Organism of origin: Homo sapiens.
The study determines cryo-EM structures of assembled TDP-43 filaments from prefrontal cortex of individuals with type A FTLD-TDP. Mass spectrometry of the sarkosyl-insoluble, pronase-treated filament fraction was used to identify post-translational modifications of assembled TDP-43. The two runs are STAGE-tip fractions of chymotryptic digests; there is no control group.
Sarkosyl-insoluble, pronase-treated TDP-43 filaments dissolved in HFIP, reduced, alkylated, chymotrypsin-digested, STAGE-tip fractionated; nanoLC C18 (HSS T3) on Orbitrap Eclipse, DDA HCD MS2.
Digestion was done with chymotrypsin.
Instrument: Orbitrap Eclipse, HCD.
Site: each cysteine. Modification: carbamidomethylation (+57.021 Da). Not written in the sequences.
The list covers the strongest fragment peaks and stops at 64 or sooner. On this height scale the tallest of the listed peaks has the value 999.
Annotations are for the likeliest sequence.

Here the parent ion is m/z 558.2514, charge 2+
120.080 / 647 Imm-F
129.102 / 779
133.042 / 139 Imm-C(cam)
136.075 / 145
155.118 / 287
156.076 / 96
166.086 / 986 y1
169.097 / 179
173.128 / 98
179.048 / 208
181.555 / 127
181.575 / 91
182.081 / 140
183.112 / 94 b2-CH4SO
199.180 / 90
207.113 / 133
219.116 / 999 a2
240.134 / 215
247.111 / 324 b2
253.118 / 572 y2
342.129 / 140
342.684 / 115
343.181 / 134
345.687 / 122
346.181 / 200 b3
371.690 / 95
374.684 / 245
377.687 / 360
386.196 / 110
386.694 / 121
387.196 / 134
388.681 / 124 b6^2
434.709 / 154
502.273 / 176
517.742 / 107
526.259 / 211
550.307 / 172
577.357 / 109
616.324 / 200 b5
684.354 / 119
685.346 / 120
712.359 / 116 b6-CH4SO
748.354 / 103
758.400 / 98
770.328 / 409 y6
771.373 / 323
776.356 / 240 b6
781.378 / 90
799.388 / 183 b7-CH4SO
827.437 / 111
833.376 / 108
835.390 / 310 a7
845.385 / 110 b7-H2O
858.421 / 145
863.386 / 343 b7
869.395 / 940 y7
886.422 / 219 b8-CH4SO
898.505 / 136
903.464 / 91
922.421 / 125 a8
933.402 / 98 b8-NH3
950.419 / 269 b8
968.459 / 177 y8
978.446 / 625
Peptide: M[+15.9949]VVRNCSSF
Confidence: very strong, 99%
Molecular formula: C45H74N14O15S2 | Precursor mass error: -1.5 ppm | Matched intensity: 52% | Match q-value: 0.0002 | From protein: Large ribosomal subunit protein eL28 (RPL28, P46779) | Protein positions: 8-16 | Organism: Homo sapiens